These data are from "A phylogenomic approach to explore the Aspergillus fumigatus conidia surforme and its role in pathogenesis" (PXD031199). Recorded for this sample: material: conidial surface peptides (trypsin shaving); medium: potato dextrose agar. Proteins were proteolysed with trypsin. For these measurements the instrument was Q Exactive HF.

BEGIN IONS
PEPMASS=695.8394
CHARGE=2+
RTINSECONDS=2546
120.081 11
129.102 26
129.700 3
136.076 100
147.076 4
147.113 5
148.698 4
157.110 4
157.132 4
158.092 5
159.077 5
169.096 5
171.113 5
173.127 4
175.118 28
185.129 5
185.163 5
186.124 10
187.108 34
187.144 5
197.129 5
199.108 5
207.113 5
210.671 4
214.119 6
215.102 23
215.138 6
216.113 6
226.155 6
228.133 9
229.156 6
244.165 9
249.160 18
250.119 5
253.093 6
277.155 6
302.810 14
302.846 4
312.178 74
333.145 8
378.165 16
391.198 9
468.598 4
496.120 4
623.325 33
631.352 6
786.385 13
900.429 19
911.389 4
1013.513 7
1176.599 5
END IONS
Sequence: DVYLNYPVDHR [secure, 99%]
Mods: none
Matched intensity: 66%
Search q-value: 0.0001
Measured neutral mass: 1389.664 Da
Termini: one end was not made by the enzyme
Peaks accounted for: 175.118: y1 +R | 312.178: y2 +H | 623.325: y5 +PVD | 786.385: y6 +Y | 900.429: y7 +N | 1013.513: y8 +L | 215.102: b2 +DV | 378.165: b3 +Y | 158.092: y1-NH3 | 187.108: a2 | 197.129: PV internal | 228.133: LN internal | 249.160: YL-CO internal | 253.093: DH internal | 277.155: YL internal | 391.198: YLN internal | 136.076: Imm-Y